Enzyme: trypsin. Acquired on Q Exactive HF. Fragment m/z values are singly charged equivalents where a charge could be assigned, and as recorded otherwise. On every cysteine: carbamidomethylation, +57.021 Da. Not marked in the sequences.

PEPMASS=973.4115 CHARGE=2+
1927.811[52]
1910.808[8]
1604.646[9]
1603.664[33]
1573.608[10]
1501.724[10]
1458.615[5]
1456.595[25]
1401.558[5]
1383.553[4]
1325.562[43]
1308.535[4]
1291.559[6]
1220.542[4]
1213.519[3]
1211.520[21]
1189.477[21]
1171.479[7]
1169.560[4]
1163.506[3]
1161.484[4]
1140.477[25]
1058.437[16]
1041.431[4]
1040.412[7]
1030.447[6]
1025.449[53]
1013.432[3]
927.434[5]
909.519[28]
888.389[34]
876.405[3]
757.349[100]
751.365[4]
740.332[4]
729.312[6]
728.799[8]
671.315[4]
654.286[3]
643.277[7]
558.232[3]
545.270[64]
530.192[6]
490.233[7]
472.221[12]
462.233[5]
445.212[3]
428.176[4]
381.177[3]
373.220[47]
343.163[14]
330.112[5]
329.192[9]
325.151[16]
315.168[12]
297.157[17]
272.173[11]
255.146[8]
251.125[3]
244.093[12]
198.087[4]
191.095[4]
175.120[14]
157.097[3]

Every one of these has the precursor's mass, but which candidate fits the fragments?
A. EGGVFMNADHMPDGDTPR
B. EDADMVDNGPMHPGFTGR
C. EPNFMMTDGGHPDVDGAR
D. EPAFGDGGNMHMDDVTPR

A fits best.

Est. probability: 0.99
Ions assigned: 157.10 internal GV, 175.12 y1, 244.09 b3, 255.15 y2-NH3, 272.17 y2, 315.17 a4, 325.15 b4-H2O, 343.16 b4, 373.22 y3, 462.23 a5, 472.22 b5-H2O, 490.23 b5, 545.27 y5, 643.28 y6-NH3, 728.80 y13++, 757.35 y7, 888.39 y8, 1025.45 y9, 1030.45 a10, 1058.44 b10, 1140.48 y10, 1161.48 a11, 1171.48 b11-H2O, 1189.48 b11, 1211.52 y11, 1308.54 y12-NH3, 1325.56 y12, 1383.55 b13-H2O, 1401.56 b13, 1456.60 y13, 1573.61 b15, 1603.66 y14